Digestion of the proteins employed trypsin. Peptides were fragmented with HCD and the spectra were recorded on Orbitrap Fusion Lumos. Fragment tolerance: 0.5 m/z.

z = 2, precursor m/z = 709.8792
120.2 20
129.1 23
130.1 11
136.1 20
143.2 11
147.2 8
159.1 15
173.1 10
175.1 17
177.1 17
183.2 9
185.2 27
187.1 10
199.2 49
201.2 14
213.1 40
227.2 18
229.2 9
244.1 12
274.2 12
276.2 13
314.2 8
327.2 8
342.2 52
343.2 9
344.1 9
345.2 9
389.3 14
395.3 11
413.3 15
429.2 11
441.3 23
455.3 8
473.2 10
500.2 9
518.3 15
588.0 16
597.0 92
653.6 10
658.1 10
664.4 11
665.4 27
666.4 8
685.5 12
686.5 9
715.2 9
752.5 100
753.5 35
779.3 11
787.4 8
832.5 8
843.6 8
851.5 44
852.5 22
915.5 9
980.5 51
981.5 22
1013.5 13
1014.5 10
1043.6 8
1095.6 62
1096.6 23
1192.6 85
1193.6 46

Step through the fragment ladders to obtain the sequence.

Precursor neutral mass is 1417.744 Da (m/z 709.8792, charge state 2+).

y fragments, read from the C-terminus, starting with one water and one proton (19.018):
y1 175.1: +156.1 = R
y2 276.2: +101.1 = T
y3 389.3: +113.1 = L/I
y4 518.3: +129.0 = E
y5 665.4: +147.1 = F
y6 752.5: +87.1 = S
y7 851.5: +99.0 = V
y8 980.5: +129.0 = E
y9 1095.6: +115.1 = D
y10 1192.6: +97.0 = P
From: last y ion; to: whole peptide (MH+); difference: 226.2 = a gap that could be E + P, or L/I + L/I

Together the steps give <gap 226.2>PDEVSFELTR, with each open stretch written as its mass. L stands for leucine or isoleucine, which have the same mass.

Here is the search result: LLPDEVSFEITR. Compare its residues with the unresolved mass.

- LL: calculated 226.168, observed 226.2
The peptide's calculated mass is 1417.745 Da.

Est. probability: 0.99
Explained peaks: y1 at 175.1 | y2 at 276.2 | y3 at 389.3 | y4 at 518.3 | y5 at 665.4 | y6 at 752.5 | y7 at 851.5 | y8 at 980.5 | y9 at 1095.6 | y10 at 1192.6 | y10^2 at 597.0 | y11^2 at 653.6 | b2 at 227.2 | a2 at 199.2 | immonium F at 120.2 | y5 13C at 666.4 | y6 13C at 753.5 | y7 13C at 852.5 | y8 13C at 981.5 | y9 13C at 1096.6 | y10 13C at 1193.6